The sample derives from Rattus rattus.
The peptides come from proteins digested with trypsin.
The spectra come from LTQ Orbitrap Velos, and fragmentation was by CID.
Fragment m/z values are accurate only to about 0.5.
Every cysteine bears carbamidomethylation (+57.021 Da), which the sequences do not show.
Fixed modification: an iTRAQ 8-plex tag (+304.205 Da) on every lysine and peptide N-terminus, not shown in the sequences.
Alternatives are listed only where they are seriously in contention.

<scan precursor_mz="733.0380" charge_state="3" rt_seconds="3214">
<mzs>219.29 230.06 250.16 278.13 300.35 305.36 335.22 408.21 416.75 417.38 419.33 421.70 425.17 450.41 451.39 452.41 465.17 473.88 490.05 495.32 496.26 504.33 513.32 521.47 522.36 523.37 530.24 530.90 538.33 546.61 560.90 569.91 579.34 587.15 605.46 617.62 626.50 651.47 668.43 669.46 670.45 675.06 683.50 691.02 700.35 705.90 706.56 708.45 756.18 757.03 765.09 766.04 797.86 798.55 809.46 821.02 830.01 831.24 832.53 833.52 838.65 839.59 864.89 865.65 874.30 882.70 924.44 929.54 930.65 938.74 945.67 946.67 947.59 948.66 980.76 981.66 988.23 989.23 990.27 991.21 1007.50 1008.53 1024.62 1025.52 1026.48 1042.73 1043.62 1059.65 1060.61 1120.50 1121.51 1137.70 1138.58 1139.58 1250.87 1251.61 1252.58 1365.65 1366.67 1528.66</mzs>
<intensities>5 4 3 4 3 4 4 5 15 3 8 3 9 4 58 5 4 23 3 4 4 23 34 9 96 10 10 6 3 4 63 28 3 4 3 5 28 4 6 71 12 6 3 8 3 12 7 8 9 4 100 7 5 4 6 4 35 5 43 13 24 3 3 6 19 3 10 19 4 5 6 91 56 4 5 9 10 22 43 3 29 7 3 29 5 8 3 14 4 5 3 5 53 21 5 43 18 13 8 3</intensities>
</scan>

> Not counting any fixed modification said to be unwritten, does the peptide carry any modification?
Yes. Present: oxidation on M11.

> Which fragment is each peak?
y1 +K at 451.39, y2 +A at 522.36, y3 +M[+15.9949] at 669.46, y3^2+ at 335.22, y4 +Y at 832.53, y4^2+ at 416.75, y5 +N at 946.67, y5^2+ at 473.88, y6 +I at 1059.65, y6^2+ at 530.24, b1 +N at 419.33, b2 +C at 579.34, b3 +E at 708.45, b4 +T at 809.46, b5 +D at 924.44, b6 +T at 1025.52, b6^2+ at 513.32, b7 +L at 1138.58, b7^2+ at 569.91, b8 +I at 1251.61, b8^2+ at 626.50, b9 +N at 1365.65, b9^2+ at 683.50, b10^2+ +Y at 765.09, b11^2+ +M[+15.9949] at 838.65, b12^2+ +A at 874.30, y3-H2O at 651.47, y5-NH3 at 929.54, b6-H2O at 1007.50, b7-H2O^2+ at 560.90, b10-H2O^2+ at 756.18, b6-H2O^2+ or y2-H2O at 504.33, y1 iso1 at 452.41, y2 iso1 at 523.37, y3 iso1 at 670.45, y4 iso1 at 833.52, y5-NH3 iso1 at 930.65, y5 iso1 at 947.59, b6 iso1 at 1026.48, y6 iso1 at 1060.61, b7 iso1 at 1139.58, b8 iso1 at 1252.58, b9 iso1 at 1366.67

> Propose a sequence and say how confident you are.
  NCETDTLINYM[+15.9949]AK, probability 0.99

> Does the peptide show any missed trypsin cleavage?
Missed cleavages: none.